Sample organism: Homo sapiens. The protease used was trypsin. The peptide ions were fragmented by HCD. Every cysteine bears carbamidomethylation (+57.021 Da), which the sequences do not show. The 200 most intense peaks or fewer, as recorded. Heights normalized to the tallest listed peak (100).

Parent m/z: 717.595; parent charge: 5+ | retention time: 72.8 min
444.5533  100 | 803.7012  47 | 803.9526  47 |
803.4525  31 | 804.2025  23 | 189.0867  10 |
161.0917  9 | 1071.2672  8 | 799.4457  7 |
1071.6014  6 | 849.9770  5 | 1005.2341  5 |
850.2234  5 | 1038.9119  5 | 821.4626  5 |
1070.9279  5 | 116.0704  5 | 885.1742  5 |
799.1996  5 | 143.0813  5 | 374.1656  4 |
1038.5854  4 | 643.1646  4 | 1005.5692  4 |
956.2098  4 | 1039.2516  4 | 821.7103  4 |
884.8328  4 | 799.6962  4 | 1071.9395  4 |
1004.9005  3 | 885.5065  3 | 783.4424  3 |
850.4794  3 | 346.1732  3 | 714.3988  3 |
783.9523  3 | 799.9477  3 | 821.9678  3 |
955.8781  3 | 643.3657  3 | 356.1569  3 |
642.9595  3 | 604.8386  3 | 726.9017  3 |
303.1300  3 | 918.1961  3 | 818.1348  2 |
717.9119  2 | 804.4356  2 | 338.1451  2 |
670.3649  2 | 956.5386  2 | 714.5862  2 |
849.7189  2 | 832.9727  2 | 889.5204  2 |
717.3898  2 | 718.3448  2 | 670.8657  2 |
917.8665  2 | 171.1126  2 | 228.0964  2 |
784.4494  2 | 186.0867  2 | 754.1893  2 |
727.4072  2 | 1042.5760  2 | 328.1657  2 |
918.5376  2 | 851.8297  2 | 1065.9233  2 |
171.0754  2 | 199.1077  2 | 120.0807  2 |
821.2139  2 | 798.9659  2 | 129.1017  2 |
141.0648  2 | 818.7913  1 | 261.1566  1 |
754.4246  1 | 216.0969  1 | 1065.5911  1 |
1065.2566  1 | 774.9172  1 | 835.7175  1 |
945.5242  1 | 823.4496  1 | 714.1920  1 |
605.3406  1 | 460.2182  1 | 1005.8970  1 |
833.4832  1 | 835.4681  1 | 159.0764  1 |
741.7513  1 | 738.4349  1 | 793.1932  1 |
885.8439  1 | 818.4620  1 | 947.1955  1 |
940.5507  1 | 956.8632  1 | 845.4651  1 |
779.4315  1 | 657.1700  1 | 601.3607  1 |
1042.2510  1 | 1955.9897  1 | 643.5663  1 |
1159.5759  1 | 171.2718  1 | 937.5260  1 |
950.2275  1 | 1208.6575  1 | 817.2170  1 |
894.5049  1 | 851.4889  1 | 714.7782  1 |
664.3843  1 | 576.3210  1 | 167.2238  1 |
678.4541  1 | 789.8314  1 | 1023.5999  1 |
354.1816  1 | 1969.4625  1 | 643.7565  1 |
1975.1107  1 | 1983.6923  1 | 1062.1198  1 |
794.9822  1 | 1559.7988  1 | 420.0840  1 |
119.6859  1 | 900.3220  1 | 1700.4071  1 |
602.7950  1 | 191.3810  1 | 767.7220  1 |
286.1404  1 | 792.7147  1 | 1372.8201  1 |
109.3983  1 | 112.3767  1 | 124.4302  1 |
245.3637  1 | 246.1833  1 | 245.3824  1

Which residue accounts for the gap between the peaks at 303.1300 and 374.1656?
Gap: 71.0356 | Match: alanine (A) | Residue mass: 71.0371

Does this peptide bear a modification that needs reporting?
No modifications to list.

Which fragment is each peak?
189.0867 = b2, 161.0917 = a2, 1005.2341 = y28³⁺ isotope, 1038.9119 = y29³⁺ isotope, 885.1742 = y25³⁺ isotope, 374.1656 = b5, 1038.5854 = y29³⁺, 1005.5692 = y28³⁺ 2nd isotope, 956.2098 = y27³⁺ isotope, 1039.2516 = y29³⁺ 2nd isotope, 884.8328 = y25³⁺, 1004.9005 = y28³⁺, 885.5065 = y25³⁺ 2nd isotope, 783.4424 = y15²⁺, 346.1732 = a5, 714.3988 = prec-NH3⁵⁺ isotope, 955.8781 = y27³⁺, 356.1569 = b5-H2O, 604.8386 = y12²⁺, 726.9017 = y14²⁺, 303.1300 = b4, 918.1961 = y26³⁺ isotope, 818.1348 = y23³⁺, 670.3649 = y13²⁺, 956.5386 = y27³⁺ 2nd isotope, 832.9727 = y16²⁺, 889.5204 = y17²⁺, 670.8657 = y13²⁺ isotope, 917.8665 = y26³⁺, 228.0964 = b3-H2O, 727.4072 = y14²⁺ isotope, 918.5376 = y26³⁺ 2nd isotope, 171.0754 = b2-H2O, 120.0807 = imm(F), 129.1017 = y1-H2O, 818.7913 = y23³⁺ 2nd isotope, 261.1566 = y2, 714.1920 = prec-NH3⁵⁺, 605.3406 = y12²⁺ isotope, 1005.8970 = y28³⁺ 3rd isotope, 741.7513 = y21³⁺, 738.4349 = y7, 885.8439 = y25³⁺ 3rd isotope, 818.4620 = y23³⁺ isotope, 601.3607 = y6, 1208.6575 = y12, 894.5049 = y9, 576.3210 = y11²⁺

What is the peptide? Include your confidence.
STGGAPTFNVTVTKTDKTLVLLMGKEGVHGGLINK (prob. 0.99)

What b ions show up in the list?
b2, b4 and b5.

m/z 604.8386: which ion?
The annotation at m/z 604.8386 is y12²⁺, which stands for the last 12 residues (GKEGVHGGLINK), charge 2+.

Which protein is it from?
Profilin-1 (PFN1, P07737), residues 92 to 126.